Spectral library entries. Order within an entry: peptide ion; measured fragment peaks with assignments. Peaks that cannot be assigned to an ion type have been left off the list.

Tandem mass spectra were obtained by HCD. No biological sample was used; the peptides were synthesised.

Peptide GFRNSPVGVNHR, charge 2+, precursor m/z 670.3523
110.07 : 150 imm. H
112.09 : 76 imm. R-NH3
120.08 : 77 imm. F
175.12 : 626 y1+
177.10 : 171 a2+
295.15 : 67 y2-NH3+
312.18 : 89 y2+
361.20 : 174 b3+
426.22 : 101 y3+
562.28 : 84 b5+
582.31 : 180 y5+
583.30 : 73 b11++
661.36 : 265 parent-H2O++
661.84 : 999 parent-NH3++
758.39 : 99 b7+
778.43 : 415 y7+
865.46 : 185 y8+
914.48 : 130 b9+
962.47 : 83 y9-NH3+
979.52 : 271 y9+
1028.53 : 242 b10+
1137.59 : 236 a11+
1165.58 : 346 b11+
How sure: 0.99

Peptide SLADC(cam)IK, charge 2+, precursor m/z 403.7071
129.10 : 96 y1-H2O+
130.09 : 41 y1-NH3+
147.11 : 96 y1+
173.13 : 999 a2+
201.12 : 253 b2+
260.20 : 48 y2+
300.16 : 49 int LAD
347.10 : 143 int ADC(cam)
369.18 : 54 b4-H2O+
420.23 : 97 y3+
460.19 : 25 int LADC(cam)
535.25 : 113 y4+
606.29 : 906 y5+
719.38 : 24 y6+
How sure: 0.99

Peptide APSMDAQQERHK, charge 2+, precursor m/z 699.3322
141.10 : 108 a2+
147.11 : 70 y1+
169.10 : 104 b2+
256.13 : 102 b3+
284.17 : 89 y2+
431.16 : 55 int PSMD
440.27 : 150 y3+
448.74 : 63 y7++
502.19 : 237 b5+
569.32 : 54 y4+
571.77 : 102 y9++
606.28 : 106 y10-H2O++
615.29 : 200 y10++
626.28 : 231 b11++
654.81 : 104 y11-H2O++
663.81 : 636 y11++
690.33 : 999 parent-H2O++
697.37 : 138 y5+
825.44 : 119 y6+
896.47 : 278 y7+
1011.50 : 172 y8+
1114.49 : 153 b10+
1142.54 : 84 y9+
1229.55 : 239 y10+
1251.55 : 131 b11+
How sure: 0.99

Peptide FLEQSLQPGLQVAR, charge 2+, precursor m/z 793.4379
120.08 : 113 imm. F
175.12 : 59 y1+
216.10 : 20 int QS
233.16 : 224 a2+
240.10 : 63 int EQ-H2O
243.13 : 27 int LE
246.16 : 30 y2+
258.11 : 51 int EQ
261.16 : 140 b2+
329.18 : 45 int QSL
345.23 : 28 y3+
371.19 : 27 int LEQ
390.20 : 50 b3+
396.22 : 42 int LQPG
473.28 : 38 y4+
518.26 : 32 b4+
587.28 : 30 b5-H2O+
643.39 : 49 y6+
723.41 : 48 y7-NH3+
740.44 : 999 y7+
851.47 : 87 y8-NH3+
868.50 : 252 y8+
981.58 : 182 y9+
1068.61 : 259 y10+
1179.65 : 41 y11-NH3+
1196.67 : 104 y11+
1307.71 : 19 y12-H2O+
1325.71 : 97 y12+
How sure: 0.99